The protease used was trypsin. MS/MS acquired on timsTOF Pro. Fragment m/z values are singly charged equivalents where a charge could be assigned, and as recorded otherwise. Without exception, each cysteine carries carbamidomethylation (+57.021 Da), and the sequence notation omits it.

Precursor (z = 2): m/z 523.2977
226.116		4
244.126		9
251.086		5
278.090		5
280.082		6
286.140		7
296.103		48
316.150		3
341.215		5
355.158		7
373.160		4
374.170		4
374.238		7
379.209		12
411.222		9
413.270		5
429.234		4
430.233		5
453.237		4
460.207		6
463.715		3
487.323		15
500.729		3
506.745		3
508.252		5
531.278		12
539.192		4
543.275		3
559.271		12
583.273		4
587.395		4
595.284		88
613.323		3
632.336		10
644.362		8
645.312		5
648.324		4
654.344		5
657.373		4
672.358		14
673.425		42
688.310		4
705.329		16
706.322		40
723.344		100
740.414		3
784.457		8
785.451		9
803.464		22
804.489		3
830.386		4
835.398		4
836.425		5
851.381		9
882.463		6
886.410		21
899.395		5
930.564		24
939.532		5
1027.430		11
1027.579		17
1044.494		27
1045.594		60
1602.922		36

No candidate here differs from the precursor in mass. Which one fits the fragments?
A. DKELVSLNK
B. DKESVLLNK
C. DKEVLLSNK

B
Matches among the b and y ions: 6 for A, 9 for B and 4 for C.

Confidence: near certain, 99%
Labelled peaks:
- b2-H2O, 226.116
- b2, 244.126
- b3-H2O, 355.158
- y3, 374.238
- b4, 460.207
- y4, 487.323
- a5, 531.278
- b5, 559.271
- a6, 644.362
- b6-H2O, 654.344
- b6, 672.358
- y6, 673.425
- y7-H2O, 784.457
- b7, 785.451
- b8-NH3, 882.463
- y8, 930.564
- p, 1045.594